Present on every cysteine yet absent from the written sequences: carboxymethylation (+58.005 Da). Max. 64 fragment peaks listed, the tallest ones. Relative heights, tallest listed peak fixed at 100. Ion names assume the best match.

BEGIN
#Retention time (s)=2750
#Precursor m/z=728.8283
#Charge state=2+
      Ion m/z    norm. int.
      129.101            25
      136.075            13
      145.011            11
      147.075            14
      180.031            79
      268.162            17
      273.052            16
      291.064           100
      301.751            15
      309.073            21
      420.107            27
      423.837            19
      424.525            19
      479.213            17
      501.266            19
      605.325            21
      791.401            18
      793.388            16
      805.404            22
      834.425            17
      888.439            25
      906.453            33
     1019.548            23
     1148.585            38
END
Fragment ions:
ion	m/z
Imm-Y	136.075
y1	180.031
y2-H2O	291.064
y2	309.073
y3-H2O	420.107
b9-H2O^2	501.266
b5	605.325
b7	805.404
b8-H2O	888.439
b8	906.453
b10	1148.585
Proposed sequence: LAKEYEATLEEC [confident]
Modified residues: only the fixed ones
Monoisotopic mass: 1455.6439 Da
Taxon: Bos taurus
Precursor neutral mass: 1455.642 Da
Peptide ends: one end was not made by the enzyme

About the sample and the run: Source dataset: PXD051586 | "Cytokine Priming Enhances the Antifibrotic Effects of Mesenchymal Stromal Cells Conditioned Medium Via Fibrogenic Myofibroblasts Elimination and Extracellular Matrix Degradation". Organism: Homo sapiens. Sample details: strain: adipose-derived mesenchymal stromal cells; material: conditioned medium; treatment: none (resting); extract: proteins retained on 3 kDa filter. Cleaved with trypsin. The mass spectrometer used for acquisition was Orbitrap Fusion.